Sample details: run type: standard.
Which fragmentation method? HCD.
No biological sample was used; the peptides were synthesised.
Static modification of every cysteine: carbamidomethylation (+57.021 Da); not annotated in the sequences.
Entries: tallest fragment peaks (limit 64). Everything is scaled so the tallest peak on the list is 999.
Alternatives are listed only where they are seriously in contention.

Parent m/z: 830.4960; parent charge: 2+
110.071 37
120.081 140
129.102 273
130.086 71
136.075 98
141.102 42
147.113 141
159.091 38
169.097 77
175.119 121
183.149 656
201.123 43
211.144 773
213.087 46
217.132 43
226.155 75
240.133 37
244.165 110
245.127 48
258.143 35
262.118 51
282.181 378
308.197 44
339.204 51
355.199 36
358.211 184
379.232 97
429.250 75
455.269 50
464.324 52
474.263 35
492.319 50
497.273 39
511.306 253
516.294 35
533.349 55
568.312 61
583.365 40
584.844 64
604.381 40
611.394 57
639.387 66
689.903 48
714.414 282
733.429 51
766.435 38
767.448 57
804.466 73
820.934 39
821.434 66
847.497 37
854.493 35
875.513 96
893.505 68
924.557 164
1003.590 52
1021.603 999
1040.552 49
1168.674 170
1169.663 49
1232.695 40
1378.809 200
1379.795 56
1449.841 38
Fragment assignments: 147.113 = y1+ +K, 714.414 = y7+, 924.557 = y9+ +PL, 1021.603 = y10+ +P, 511.306 = y10++, 1168.674 = y11+ +F, 584.844 = y11++, 1378.809 = y13+ +PI, 689.903 = y13++, 1449.841 = y14+ +A, 211.144 = b2+ +PL, 282.181 = b3+ +A, 379.232 = b4+ +P, 492.319 = b5+ +I, 639.387 = b6+ +F, 129.102 = y1-H2O+, 130.086 = y1-NH3+, 201.123 = y2-NH3+, 1003.590 = y10-H2O+, 183.149 = a2+, 464.324 = a5+, 611.394 = a6+, 141.102 = int. AP-CO, 169.097 = int. AP, 217.132 = int. FP-CO, 226.155 = int. PK, 245.127 = int. FP, 308.197 = int. PPL, 358.211 = int. PIF, 429.250 = int. APIF, 497.273 = int. PKAEA, 568.312 = int. PKAEAA, 604.381 = int. PPLPKA, 120.081 = imm F
Candidate sequences:
- PLAPIFPPLPKAEAAK (99%)
Modifications: none
Molecular formula: C81H130N18O19
Theoretical neutral mass: 1658.9760 Da
Matched intensity: 78%
Neutral mass: 1658.977 Da
Order not shown by the fragments: P1-L2, P8-L9, P10-A15